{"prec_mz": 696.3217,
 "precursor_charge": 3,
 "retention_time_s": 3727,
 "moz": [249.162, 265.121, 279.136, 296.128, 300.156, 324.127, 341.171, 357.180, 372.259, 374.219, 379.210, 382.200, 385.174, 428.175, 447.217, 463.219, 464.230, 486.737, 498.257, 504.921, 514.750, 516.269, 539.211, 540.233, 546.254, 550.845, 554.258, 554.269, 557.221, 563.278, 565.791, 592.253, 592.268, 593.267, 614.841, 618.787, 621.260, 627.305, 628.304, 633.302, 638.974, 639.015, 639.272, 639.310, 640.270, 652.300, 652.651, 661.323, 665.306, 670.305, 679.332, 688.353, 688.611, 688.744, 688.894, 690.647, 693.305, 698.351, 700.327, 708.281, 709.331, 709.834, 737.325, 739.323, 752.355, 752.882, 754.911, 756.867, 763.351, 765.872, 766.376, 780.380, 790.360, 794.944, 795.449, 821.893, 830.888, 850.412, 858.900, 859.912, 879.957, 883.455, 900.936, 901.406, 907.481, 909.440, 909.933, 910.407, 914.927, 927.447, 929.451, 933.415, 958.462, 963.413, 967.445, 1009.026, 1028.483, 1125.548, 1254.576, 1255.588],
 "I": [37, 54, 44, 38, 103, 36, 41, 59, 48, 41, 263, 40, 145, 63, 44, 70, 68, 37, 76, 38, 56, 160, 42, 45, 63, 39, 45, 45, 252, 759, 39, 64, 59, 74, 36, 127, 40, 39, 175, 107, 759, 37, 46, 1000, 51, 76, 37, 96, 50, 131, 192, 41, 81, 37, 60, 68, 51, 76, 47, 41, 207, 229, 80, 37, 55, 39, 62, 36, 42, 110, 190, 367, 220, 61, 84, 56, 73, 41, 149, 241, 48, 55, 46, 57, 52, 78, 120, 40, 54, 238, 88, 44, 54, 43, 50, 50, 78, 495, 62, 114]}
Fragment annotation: internal GEI at 300.156; y3 at 379.210; internal PTGE at 385.174; b5 at 428.175; internal GEIY at 463.219; y7²⁺ at 464.230; y4-H2O at 498.257; y8²⁺ at 514.750; y4 at 516.269; b6-H2O at 539.211; y9-H2O²⁺ at 554.269; b6 at 557.221; y9²⁺ at 563.278; y16³⁺ at 638.974; y16³⁺ isotope at 639.310; b7-H2O at 652.300; internal PTGEIY at 661.323; b7 at 670.305; y5 at 679.332; precursor-NH3³⁺ at 690.647; y11-H2O²⁺ at 700.327; y11²⁺ at 709.331; y11²⁺ isotope at 709.834; y12-H2O²⁺ at 756.867; y6-NH3 at 763.351; y12²⁺ at 765.872; y12²⁺ isotope at 766.376; y6 at 780.380; y14²⁺ at 858.900; y7 at 927.447; y9 at 1125.548
Putative peptide: GDPTGEIYEPTFTYHGFR [99%]
Calculated monoisotopic mass: 2085.9432 Da; Error: +0.0 ppm; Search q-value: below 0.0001; Protein: alpha-L-rhamnosidase (EDS130_LOCUS19484, A0A814NEV4); Protein positions: 461-478; Precursor neutral mass: 2085.943 Da; Order not fixed by the main ion series: G1-D2, P3-T4, Y8-E9, G16-R18

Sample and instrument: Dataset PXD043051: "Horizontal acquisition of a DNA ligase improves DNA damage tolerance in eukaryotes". The sample was prepared from Adineta vaga. Sample details: material: whole animal soluble protein extract. The proteins underwent trypsin digestion. Mass spectrometer: timsTOF Pro.